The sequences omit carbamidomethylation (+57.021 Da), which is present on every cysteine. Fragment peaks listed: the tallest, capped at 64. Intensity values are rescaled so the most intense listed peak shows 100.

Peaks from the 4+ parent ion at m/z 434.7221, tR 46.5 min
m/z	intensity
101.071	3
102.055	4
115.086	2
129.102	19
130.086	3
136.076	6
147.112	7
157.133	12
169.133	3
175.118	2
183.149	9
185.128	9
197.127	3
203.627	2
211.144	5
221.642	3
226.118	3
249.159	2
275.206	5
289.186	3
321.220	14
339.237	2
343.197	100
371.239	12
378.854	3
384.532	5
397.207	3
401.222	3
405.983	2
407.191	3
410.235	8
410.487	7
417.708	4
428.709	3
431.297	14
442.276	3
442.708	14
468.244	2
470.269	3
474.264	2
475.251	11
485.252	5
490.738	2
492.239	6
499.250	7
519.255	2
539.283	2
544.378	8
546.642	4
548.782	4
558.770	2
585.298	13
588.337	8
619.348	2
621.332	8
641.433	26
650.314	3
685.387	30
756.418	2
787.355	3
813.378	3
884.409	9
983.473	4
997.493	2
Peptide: LREADPQLYEDMKK
Estimated probability: 90%
Formula: C75H122N20O25S
Cleavages seen: 7 of 13
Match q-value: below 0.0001
Assignments: immonium Q 101.071, immonium E 102.055, y1-H2O 129.102, y1-NH3 130.086, immonium Y 136.076, y1 147.112, y3++ 203.627, y2 275.206, a3 371.239, y9+++ 384.532, y6++ 407.191, a4 442.276, b4 470.269, y8-NH3++ 519.255, b5 585.298, y5 650.314, y6 813.378
Another precursor seems to contribute: VPGDKQTGAEIPLGVKK, charge 4, m/z 435.00; its peaks: b2 197.127, y4 431.297, y5 544.378, y6 641.433, b10 983.473

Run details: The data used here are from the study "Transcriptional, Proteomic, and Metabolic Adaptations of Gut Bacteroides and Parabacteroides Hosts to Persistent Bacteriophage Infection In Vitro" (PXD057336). Protein digestion was performed with trypsin. Spectra were recorded on Orbitrap Exploris 480 using HCD fragmentation.